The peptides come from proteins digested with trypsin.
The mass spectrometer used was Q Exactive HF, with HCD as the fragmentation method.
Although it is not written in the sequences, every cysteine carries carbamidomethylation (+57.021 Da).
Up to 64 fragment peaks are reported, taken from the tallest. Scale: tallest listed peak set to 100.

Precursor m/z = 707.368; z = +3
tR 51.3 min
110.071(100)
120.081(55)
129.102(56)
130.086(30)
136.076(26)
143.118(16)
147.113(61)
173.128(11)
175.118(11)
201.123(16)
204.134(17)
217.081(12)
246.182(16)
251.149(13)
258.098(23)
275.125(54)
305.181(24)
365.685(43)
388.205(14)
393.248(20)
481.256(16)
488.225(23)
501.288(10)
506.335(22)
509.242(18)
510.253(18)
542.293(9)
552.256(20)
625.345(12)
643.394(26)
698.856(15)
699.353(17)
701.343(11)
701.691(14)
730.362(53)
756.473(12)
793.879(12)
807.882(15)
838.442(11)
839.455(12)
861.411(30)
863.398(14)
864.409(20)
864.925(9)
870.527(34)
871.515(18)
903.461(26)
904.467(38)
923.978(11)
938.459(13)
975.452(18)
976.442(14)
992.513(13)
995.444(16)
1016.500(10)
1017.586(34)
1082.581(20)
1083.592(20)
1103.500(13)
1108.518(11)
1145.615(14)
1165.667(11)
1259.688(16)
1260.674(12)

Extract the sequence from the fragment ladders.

Neutral mass 2119.082 Da (precursor m/z 707.368, 3+).

Take water plus a proton (19.018) as the start and read the y series from the C-terminus:
y1 147.113: +128.095 = K
y2 246.182: +99.069 = V
y3 393.248: +147.066 = F
y4 506.335: +113.087 = L/I
y5 643.394: +137.059 = H
y6 756.473: +113.079 = L/I
y7 870.527: +114.054 = N
y8 1017.586: +147.059 = F
y10 1259.688: +242.102 = tentatively N + Q, order unknown
From the last y ion up to MH+: 860.40 = unidentified residues

b series, read from the N-terminus, beginning at a proton (1.007):
b2 275.125: +274.118 = tentatively H + H
b3 388.205: +113.080 = L/I
b4 501.288: +113.083 = L/I
b6 730.362: +229.074 = tentatively D + N, order unknown
b7 861.411: +131.049 = M
b8 975.452: +114.041 = N
b9 1103.500: +128.048 = Q

Combined: <274.118>LL<229.074>MNQFNLHLFVK. These steps give only the mass of each gap. Each L may be isoleucine.

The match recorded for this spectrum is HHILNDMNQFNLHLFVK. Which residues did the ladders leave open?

HH weighs 274.118, for the gap of 274.118.
ND weighs 229.070, for the gap of 229.074.
The whole peptide comes to 2119.079 Da, against 2119.082 measured.

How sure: firm
Annotated peaks: 147.113 y1, 246.182 y2, 393.248 y3, 506.335 y4, 643.394 y5, 756.473 y6, 870.527 y7, 1017.586 y8, 1259.688 y10, 275.125 b2, 388.205 b3, 501.288 b4, 251.149 b4++, 730.362 b6, 365.685 b6++, 861.411 b7, 975.452 b8, 488.225 b8++, 1103.500 b9, 552.256 b9++, 807.882 b13++, 129.102 y1-H2O, 130.086 y1-NH3, 701.691 p-NH3+++, 110.071 imm H, 120.081 imm F